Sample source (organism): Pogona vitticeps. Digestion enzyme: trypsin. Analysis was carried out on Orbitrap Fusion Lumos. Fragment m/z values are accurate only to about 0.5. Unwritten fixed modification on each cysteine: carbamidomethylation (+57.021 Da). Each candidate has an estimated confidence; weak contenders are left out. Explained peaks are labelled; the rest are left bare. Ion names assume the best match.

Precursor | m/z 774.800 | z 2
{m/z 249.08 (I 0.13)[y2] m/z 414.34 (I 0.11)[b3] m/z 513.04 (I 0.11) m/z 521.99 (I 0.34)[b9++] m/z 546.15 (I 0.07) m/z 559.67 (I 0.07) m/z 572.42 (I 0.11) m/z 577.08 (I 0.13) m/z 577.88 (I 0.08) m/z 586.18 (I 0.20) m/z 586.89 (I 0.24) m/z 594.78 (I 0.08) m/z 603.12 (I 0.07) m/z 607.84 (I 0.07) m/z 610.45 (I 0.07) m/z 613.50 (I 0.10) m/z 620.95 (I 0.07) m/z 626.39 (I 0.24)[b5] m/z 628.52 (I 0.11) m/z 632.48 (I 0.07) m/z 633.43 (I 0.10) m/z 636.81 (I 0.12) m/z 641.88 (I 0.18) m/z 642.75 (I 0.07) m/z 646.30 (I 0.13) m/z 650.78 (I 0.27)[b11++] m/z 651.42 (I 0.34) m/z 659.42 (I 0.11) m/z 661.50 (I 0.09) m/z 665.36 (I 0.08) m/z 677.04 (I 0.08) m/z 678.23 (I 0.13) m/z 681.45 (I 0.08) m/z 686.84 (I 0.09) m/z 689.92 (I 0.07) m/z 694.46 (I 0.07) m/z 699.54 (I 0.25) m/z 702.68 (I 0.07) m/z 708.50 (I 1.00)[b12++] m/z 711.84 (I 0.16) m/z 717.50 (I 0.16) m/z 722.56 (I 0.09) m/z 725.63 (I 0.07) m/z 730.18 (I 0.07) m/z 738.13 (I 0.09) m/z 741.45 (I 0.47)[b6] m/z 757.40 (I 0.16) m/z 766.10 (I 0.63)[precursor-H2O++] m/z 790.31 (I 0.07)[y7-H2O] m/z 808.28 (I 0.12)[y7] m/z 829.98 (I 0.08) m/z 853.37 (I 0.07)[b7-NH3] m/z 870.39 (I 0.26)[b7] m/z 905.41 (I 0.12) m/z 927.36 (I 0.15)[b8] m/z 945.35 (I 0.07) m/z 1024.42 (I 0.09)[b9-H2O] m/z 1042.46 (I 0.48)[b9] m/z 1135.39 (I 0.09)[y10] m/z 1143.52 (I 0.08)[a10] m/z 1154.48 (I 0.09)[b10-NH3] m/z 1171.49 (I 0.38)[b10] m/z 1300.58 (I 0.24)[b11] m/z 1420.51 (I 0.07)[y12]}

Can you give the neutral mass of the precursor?
1547.585 Da, which is the difference m/z − 1.00728 multiplied by 2.

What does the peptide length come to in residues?
13 residues in total.

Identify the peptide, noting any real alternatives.
KREPDDEGDEEDD
Match confidence: confident, 99%
Not ruled out: n/a

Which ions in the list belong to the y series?
y2, y7, y10 and y12.

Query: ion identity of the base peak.
The m/z 708.50 peak is b12++, meaning the first 12 residues (KREPDDEGDEED), charge 2+.

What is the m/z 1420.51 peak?
mz=1420.51; ion=y12; description=the last 12 residues (REPDDEGDEEDD), charge 1+